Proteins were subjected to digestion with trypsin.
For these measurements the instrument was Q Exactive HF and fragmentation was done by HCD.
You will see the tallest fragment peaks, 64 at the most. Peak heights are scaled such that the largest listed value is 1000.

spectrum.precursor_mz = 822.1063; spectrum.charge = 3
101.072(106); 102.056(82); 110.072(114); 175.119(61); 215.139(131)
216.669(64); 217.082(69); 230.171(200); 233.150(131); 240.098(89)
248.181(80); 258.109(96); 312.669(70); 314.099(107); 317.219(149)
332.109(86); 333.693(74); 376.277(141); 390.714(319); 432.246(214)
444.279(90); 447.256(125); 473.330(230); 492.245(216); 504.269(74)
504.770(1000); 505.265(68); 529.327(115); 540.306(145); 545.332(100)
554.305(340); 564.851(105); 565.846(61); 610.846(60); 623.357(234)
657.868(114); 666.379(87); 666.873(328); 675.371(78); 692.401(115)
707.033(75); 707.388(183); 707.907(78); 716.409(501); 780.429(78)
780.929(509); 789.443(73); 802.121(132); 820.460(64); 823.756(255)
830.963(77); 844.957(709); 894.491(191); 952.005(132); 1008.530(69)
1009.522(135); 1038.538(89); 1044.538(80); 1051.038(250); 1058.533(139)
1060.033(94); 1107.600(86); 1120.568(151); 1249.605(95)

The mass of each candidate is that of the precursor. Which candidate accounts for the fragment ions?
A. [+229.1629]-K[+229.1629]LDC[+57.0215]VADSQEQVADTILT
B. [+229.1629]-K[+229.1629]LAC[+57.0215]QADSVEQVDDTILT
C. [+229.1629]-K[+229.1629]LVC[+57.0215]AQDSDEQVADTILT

B, peptide [+229.1629]-K[+229.1629]LAC[+57.0215]QADSVEQVDDTILT.

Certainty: 0.99
Peak assignments:
immonium Q: 101.072
y1-H2O+: 102.056
y2-H2O+: 215.139
tag ion: 230.171
y2+: 233.150
int(DDT-H2O): 314.099
int(DDT): 332.109
b6++: 565.846
b7++: 623.357
b8-H2O++: 657.868
b8++: 666.873
b9++: 716.409
b10++: 780.929
b11++: 844.957
b12++: 894.491
b13++: 952.005
b14++: 1009.522
b15-H2O++: 1051.038
b15++: 1060.033